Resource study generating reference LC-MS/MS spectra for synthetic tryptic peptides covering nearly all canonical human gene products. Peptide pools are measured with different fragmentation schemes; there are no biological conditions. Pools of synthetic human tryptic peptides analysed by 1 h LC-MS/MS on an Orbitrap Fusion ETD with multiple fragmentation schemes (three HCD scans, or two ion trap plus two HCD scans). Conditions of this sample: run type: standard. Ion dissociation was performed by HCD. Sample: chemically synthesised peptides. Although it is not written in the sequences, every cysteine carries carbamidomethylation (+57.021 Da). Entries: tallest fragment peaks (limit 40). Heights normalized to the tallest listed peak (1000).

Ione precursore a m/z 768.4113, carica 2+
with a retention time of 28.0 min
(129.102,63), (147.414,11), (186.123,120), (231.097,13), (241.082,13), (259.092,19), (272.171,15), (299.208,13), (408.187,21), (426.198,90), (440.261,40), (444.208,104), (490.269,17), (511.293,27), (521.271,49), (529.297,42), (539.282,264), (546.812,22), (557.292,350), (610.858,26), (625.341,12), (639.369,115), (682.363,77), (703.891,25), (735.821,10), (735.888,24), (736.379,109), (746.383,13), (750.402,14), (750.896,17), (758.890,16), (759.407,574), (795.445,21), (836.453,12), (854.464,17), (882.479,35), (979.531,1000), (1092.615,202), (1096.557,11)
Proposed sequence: EEGKLPSLGNAPAPR [99%]
Formula: C66H110N20O22 | Calculated monoisotopic mass: 1534.8104 Da | Mass error: -1.5 ppm | Explained intensity: 90% | Precursor neutral mass: 1534.808 Da | Residues the ladder does not order: P12-A13, P14-R15
Peak assignments:
(129.102,63) n/a, (147.414,11) n/a, (186.123,120) int GK, (231.097,13) a2, (241.082,13) b2-H2O, (259.092,19) b2, (272.171,15) y2, (299.208,13) int GKL, (408.187,21) n/a, (426.198,90) b4-H2O, (440.261,40) y4, (444.208,104) b4, (490.269,17) y10(2+), (511.293,27) y5, (521.271,49) n/a, (529.297,42) a5, (539.282,264) b5-H2O, (546.812,22) y11(2+), (557.292,350) b5, (610.858,26) y12(2+), (625.341,12) y6, (639.369,115) y13(2+), (682.363,77) y7, (703.891,25) y14(2+), (735.821,10) n/a, (735.888,24) n/a, (736.379,109) n/a, (746.383,13) n/a, (750.402,14) n/a, (750.896,17) n/a, (758.890,16) n/a, (759.407,574) p-H2O(2+), (795.445,21) y8, (836.453,12) b8-H2O, (854.464,17) b8, (882.479,35) y9, (979.531,1000) y10, (1092.615,202) y11, (1096.557,11) b11